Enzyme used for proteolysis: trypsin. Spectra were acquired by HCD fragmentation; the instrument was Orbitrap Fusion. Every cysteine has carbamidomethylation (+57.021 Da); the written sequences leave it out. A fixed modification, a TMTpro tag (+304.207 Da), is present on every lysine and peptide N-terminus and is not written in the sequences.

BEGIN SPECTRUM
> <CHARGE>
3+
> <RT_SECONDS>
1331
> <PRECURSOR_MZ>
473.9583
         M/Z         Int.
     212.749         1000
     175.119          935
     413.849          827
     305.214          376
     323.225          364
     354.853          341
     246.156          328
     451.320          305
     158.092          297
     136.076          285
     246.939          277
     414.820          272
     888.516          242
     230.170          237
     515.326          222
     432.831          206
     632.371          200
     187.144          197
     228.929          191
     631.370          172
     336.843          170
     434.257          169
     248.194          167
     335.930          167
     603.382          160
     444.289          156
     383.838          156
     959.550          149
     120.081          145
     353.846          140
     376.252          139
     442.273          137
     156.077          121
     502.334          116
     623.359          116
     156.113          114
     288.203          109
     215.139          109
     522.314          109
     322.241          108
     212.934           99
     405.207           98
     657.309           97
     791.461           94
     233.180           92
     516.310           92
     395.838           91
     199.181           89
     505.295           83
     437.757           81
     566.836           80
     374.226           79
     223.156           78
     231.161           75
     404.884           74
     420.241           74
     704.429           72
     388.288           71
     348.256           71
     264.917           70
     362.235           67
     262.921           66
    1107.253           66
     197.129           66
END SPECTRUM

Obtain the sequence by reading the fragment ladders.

The precursor's neutral mass is 1418.853 Da, given m/z 473.9583 and charge 3+.

y ions, from the C-terminus, starting at water plus a proton (19.018):
y1 175.119: +156.101 = R
y2 288.203: +113.084 = L/I
y4 502.334: +214.131 = possibly L/I + T (order not shown)
y5 603.382: +101.048 = T
y6 704.429: +101.047 = T
y7 791.461: +87.032 = S
y8 888.516: +97.055 = P
y9 959.550: +71.034 = A
Delta mass, final y ion to intact peptide (MH+): 460.31 = R with the terminal +304.21

Result: RAPSTT<214.131>LR, incomplete where a mass is shown. I and L are not distinguished.

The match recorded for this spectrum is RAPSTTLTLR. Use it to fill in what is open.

214.131 Da is LT, whose residues add up to 214.132.
The whole peptide comes to 1418.853 Da, against 1418.853 measured.

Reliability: almost certain
Annotation:
175.119,y(1)
305.214,intact tag
158.092,y(1)-NH3
888.516,y(8)
515.326,b(2)-NH3
603.382,y(5)
959.550,y(9)
502.334,y(4)
288.203,y(2)
791.461,y(7)
516.310,b(7) 2+
566.836,b(8) 2+
231.161,b(1) 2+
704.429,y(6)